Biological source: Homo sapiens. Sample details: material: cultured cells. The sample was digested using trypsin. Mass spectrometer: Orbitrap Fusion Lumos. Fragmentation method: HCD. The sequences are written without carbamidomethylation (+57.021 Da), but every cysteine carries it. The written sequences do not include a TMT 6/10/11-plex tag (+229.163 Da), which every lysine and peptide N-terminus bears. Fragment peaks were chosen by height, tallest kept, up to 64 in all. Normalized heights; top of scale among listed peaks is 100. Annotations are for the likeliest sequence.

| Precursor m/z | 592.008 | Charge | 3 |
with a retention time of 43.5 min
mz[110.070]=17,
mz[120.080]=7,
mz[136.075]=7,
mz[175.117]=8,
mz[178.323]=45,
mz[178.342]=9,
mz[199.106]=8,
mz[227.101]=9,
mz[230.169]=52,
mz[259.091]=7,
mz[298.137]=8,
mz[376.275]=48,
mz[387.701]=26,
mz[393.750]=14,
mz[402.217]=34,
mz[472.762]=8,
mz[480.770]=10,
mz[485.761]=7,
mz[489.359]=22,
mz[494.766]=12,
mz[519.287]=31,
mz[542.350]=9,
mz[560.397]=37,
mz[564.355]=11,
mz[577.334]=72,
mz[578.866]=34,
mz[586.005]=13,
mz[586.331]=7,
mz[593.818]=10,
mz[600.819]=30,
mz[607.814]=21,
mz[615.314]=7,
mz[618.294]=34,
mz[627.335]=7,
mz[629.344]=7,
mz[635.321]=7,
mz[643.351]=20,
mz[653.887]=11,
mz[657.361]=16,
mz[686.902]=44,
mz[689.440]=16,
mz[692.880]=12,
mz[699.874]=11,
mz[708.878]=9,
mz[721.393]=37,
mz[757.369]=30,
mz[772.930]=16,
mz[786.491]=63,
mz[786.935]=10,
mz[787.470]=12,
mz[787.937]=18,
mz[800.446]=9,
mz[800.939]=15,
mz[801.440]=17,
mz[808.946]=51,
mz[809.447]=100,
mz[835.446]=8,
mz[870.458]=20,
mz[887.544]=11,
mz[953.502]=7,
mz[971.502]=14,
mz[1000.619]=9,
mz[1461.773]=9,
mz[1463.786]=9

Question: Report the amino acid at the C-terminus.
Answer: K (lysine).

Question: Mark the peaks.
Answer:
376.275 y1 +K
489.359 y2 +L
560.397 y3 +A
689.440 y4 +E
786.491 y5 +P
393.750 y5^2
887.544 y6 +T
1000.619 y7 +L
578.866 y8^2 +R
686.902 y10^2 +TD
402.217 b2 +GD
618.294 b4 +TD
387.701 b5^2 +R
494.766 b7^2 +LT
607.814 b9^2 +PE
699.874 b11^2 +AL
757.369 b5-17
870.458 b6-17
971.502 b7-17
485.761 b7-18^2
586.005 p-18^3
586.331 p-17^3
199.106 internal TP
227.101 internal PE
298.137 internal PEA
230.169 intact tag

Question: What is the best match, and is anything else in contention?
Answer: GDTDRLTPEALK
ID confidence: almost certain, 99%

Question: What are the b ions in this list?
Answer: b2, b4, b5, b7, b9 and b11.

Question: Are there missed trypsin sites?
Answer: 1 found, after R5.